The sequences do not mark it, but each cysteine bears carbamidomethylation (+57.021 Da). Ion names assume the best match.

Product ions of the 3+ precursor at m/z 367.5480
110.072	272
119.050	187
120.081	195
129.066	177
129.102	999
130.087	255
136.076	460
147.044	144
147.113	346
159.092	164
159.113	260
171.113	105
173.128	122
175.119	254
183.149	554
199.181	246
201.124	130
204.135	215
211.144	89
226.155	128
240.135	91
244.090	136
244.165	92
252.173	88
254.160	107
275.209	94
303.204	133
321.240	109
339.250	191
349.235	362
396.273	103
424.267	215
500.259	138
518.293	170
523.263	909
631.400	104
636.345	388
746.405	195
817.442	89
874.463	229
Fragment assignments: 147.113 is y_1 +K | 275.209 is y_2 +K | 518.293 is y_4 +DQ | 746.405 is y_6 +DI | 817.442 is y_7 +A | 874.463 is y_8 +G | 129.102 is y_1-H2O | 130.087 is y_1-NH3 | 199.181 is a_2
Peptide call: LLGADIDQKK (prob. 0.99)
Mods: none
Mass error: -1.4 ppm
Bond coverage: 6 of 9
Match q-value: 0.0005
Organism: Brachypodium distachyon

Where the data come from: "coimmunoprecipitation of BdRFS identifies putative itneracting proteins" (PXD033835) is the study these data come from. Sample from Brachypodium distachyon. Recorded for this sample: material: leaf; health: healthy; extract: co-immunoprecipitation eluate, in-gel trypsin digest. Peptides were generated by digestion with trypsin. Recorded on Q Exactive HF. Fragment m/z values are singly charged equivalents where a charge could be assigned, and as recorded otherwise.